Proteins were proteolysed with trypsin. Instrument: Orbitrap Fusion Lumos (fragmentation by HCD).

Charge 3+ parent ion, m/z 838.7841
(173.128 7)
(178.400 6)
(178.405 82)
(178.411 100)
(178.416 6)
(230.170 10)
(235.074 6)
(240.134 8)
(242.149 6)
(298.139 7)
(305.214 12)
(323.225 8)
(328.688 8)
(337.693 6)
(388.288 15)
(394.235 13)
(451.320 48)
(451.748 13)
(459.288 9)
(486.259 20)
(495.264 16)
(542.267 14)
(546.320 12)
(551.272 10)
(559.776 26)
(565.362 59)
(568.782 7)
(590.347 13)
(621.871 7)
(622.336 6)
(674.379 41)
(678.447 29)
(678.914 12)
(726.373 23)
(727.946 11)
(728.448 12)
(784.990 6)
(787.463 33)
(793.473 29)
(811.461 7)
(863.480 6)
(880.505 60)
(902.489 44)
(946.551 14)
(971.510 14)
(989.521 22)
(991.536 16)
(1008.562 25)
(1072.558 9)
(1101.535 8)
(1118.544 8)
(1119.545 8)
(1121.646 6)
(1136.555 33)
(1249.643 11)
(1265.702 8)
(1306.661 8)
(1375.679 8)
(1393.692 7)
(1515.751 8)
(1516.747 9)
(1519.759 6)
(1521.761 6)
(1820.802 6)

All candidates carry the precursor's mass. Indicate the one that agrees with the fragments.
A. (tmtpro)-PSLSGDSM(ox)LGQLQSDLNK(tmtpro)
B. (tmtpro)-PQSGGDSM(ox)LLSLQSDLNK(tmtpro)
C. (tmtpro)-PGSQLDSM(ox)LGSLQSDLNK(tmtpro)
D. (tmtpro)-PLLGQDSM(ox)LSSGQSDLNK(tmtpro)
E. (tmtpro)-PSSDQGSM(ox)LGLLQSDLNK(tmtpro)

C
The counts of b and y ions that match are 8 for A, 10 for B, 18 for C, 6 for D and 8 for E.

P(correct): 0.99
Peak annotations: 880.505 [y5+] | 565.362 [y2+] | 451.320 [y1+] | 902.489 [b6+] | 674.379 [b4+] | 787.463 [b5+] | 1136.555 [b8+] | 793.473 [y4+] | 678.447 [y3+] | 1008.562 [y6+] | 989.521 [b7+] | 991.536 [y6-NH3+] | 971.510 [b7-H2O+] | 305.214 [whole tag] | 546.320 [b3+] | 1249.643 [b9+] | 1072.558 [b8-CH4SO+] | 459.288 [b2+] | 1265.702 [y9+] | 1119.545 [b8-H2O+ isotope] | 1375.679 [b11-H2O+] | 1306.661 [b10+] | 1118.544 [b8-H2O+] | 1393.692 [b11+] | 863.480 [y5-NH3+] | 235.074 [internal SM(ox)] | 1121.646 [y7+] | 242.149 [internal QL]